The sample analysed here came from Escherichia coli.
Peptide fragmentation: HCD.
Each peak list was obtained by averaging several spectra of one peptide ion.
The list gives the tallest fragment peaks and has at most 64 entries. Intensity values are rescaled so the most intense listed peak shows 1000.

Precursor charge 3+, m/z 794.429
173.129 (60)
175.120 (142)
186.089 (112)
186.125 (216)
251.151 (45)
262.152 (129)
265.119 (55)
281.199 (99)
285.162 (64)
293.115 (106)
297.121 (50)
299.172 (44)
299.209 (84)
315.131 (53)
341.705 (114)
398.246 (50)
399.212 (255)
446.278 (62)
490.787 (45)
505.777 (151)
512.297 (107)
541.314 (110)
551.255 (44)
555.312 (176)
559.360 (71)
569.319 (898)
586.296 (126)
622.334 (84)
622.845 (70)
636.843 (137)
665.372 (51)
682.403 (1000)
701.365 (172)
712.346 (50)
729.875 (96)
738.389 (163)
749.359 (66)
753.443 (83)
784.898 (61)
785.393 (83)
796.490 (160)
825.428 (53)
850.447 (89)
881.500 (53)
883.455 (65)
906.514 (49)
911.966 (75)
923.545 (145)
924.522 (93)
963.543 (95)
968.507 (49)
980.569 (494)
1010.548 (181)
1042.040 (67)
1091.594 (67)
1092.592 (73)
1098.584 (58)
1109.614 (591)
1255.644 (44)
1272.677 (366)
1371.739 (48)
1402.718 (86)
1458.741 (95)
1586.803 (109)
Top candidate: GKLFLGHGAEVYEGQIIGIHSR
Probability: 99%
Other possibilities: none
Theoretical neutral mass: 2380.2652 Da | Bond coverage: 19 of 21 | Protein match: Large ribosomal subunit assembly factor BipA (bipA, P0DTT0) | Protein positions: 508-529 | Order not fixed by the main ion series: G1-K2, G8-A9
What each peak is: y1 at 175.120; y2 at 262.152; y3 at 399.212; y4 at 512.297; y5 at 569.319; y5(2+) at 285.162; y6 at 682.403; y6(2+) at 341.705; y7(2+) at 398.246; y8 at 923.545; y9 at 980.569; y9(2+) at 490.787; y12 at 1371.739; y16(2+) at 883.455; y17(2+) at 911.966; y18(2+) at 968.507; y19(2+) at 1042.040; y20(2+) at 1098.584; b2 at 186.125; b3 at 299.209; b4 at 446.278; b5 at 559.360; b7 at 753.443; b9 at 881.500; b10 at 1010.548; b10(2+) at 505.777; b11 at 1109.614; b11(2+) at 555.312; b12 at 1272.677; b12(2+) at 636.843; b13(2+) at 701.365; b14 at 1458.741; b14(2+) at 729.875; b15 at 1586.803; b16(2+) at 850.447; y6-17 at 665.372; y8-17 at 906.514; y9-17 at 963.543; b3-18 at 281.199; b11-18 at 1091.594; b11-17 at 1092.592; b12-17 at 1255.644; b15-18(2+) at 784.898; b15-17(2+) at 785.393; internal-GQ at 186.089; internal-IH at 251.151; internal-YE-28 at 265.119; internal-YE at 293.115; internal-EGQ-18 at 297.121; internal-GQI at 299.172; internal-EGQ at 315.131